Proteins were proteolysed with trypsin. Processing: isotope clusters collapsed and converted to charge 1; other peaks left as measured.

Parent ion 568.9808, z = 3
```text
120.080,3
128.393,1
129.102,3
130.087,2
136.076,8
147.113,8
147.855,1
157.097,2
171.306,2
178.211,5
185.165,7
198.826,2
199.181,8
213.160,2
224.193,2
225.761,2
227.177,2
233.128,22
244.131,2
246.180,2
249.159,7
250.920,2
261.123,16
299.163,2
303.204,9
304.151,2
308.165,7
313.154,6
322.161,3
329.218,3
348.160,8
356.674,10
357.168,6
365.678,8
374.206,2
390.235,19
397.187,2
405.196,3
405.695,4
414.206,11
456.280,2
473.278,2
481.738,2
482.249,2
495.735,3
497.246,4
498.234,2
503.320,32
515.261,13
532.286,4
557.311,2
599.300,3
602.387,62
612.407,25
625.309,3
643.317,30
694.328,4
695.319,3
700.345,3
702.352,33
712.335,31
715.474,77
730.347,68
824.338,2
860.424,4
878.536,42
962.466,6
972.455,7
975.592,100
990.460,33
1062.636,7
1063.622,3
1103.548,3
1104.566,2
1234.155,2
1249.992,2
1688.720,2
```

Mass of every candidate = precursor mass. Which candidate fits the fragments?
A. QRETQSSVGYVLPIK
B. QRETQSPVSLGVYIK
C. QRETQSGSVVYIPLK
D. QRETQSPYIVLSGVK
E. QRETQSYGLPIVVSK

D (QRETQSPYIVLSGVK).

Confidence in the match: 99%
Annotated peaks: 975.592 -> y9, 715.474 -> y7, 730.347 -> b6, 602.387 -> y6, 878.536 -> y8, 702.352 -> a6, 990.460 -> b8, 503.320 -> y5, 712.335 -> b6-H2O, 643.317 -> b5, 233.128 -> int. PY-CO, 390.235 -> y4, 261.123 -> int. PY, 515.261 -> b4, 414.206 -> b3, 356.674 -> b6-H2O(2+), 303.204 -> y3, 147.113 -> y1, 136.076 -> immonium Y, 365.678 -> b6(2+), 972.455 -> b8-H2O, 185.165 -> int. IV-CO, 357.168 -> b6-NH3(2+), 962.466 -> a8, 313.154 -> b5-H2O(2+), 405.695 -> b7-NH3(2+), 497.246 -> b4-H2O, 129.102 -> y1-H2O, 1103.548 -> b9, 405.196 -> b7-H2O(2+), 625.309 -> b5-H2O, 495.735 -> b8(2+), 322.161 -> b5(2+), 213.160 -> int. IV, 246.180 -> y2, 498.234 -> b4-NH3, 374.206 -> int. PYI, 397.187 -> b3-NH3, 473.278 -> int. PYIV, 244.131 -> int. SGV, 130.087 -> y1-NH3, 157.097 -> int. GV